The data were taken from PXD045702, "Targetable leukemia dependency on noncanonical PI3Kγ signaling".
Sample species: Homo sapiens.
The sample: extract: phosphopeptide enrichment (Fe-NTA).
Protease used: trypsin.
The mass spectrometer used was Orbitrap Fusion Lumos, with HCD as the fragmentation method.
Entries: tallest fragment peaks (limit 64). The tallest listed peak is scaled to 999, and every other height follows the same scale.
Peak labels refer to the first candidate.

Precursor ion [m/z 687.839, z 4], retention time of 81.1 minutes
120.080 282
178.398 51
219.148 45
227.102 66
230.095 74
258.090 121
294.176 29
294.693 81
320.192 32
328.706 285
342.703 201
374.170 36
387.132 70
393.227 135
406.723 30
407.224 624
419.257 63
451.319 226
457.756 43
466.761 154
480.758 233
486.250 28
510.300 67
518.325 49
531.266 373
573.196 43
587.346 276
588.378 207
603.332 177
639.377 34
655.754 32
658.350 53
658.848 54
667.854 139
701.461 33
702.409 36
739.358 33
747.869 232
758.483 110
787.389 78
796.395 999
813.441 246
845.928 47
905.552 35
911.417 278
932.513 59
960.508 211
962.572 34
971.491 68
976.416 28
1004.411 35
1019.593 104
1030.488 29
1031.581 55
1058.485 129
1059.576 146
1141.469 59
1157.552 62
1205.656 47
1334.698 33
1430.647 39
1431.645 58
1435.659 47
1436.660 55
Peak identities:
120.080 immonium F
227.102 internal PE
230.095 internal PC(+57.02)-CO
258.090 internal PC(+57.02)
294.693 y2^2
374.170 internal PEF
387.132 internal PC(+57.02)E
419.257 b1
451.319 y1
510.300 y7^2
518.325 b2
531.266 y12^3
573.196 internal PC(+57.02)EGE
587.346 b3-H3PO4
588.378 y2
603.332 y9^2
658.848 y10-H2O^2
667.854 y10^2
701.461 y3
739.358 y11-NH3^2
747.869 y11^2
758.483 y4
787.389 y12-H2O^2
796.395 y12^2
813.441 b5-H3PO4
845.928 y13^2
905.552 y5
911.417 b5
960.508 b6-H3PO4
962.572 y6
1019.593 y7
1030.488 a6
1058.485 b6
1059.576 b7-H3PO4
1157.552 b7
1205.656 y9
1334.698 y10
Call: (+304.21)-NVS(+79.97)PEFVPC(+57.02)EGEGGFGLHK(+304.21), probability 0.99
Mods: a TMTpro tag on the N-terminus, phosphorylation on S3, carbamidomethylation on C9 and a TMTpro tag on K19
Formula: C107[13C]14H185N26[15N]4O38PS
Intensity explained: 67%
Bonds covered: 15 of 18
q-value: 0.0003
Organism: Homo sapiens
Measured neutral mass: 2747.327 Da
Residues whose order the peaks leave open: S3-E5, G11-E12